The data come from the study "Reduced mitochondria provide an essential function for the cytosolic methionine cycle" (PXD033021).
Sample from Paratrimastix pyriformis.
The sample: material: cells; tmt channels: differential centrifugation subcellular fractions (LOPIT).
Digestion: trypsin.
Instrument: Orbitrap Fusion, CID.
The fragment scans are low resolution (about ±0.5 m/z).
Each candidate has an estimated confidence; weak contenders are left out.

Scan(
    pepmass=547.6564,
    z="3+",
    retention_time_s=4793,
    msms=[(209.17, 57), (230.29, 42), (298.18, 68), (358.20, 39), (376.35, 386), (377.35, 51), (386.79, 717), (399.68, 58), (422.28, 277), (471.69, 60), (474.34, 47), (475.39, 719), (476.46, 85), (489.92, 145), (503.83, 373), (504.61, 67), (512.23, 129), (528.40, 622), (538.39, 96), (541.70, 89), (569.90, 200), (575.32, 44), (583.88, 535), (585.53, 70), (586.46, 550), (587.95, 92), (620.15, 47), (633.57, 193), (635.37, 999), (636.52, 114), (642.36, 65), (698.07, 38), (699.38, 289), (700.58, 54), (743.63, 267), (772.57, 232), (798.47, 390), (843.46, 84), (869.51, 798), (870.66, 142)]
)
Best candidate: (tmt)-QIDLVAHC(cam)VK(tmt)
How sure: very high
PTMs: a TMT 6/10/11-plex tag on the N-terminus, carbamidomethylation on C8 and a TMT 6/10/11-plex tag on K10
Precursor mass error: -0.7 ppm
Intensity explained: 79%
Backbone bonds with an ion: 8 of 9
Species: Paratrimastix pyriformis
Measured neutral mass: 1639.947 Da
Residues whose order the peaks leave open: I2-D3
Interpreted peaks: 376.35 = y1 | 475.39 = y2 | 635.37 = y3 | 772.57 = y4 | 386.79 = y4^2 | 843.46 = y5 | 422.28 = y5^2 | 471.69 = y6^2 | 528.40 = y7^2 | 642.36 = y9^2 | 358.20 = b1 | 699.38 = b4 | 798.47 = b5 | 399.68 = b5^2 | 869.51 = b6 | 503.83 = b7^2 | 583.88 = b8^2 | 633.57 = b9^2 or y9-H2O^2 | 541.70 = precursor-H2O^3 | 377.35 = y1 13C | 476.46 = y2 13C | 636.52 = y3 13C | 700.58 = b4 13C | 870.66 = b6 13C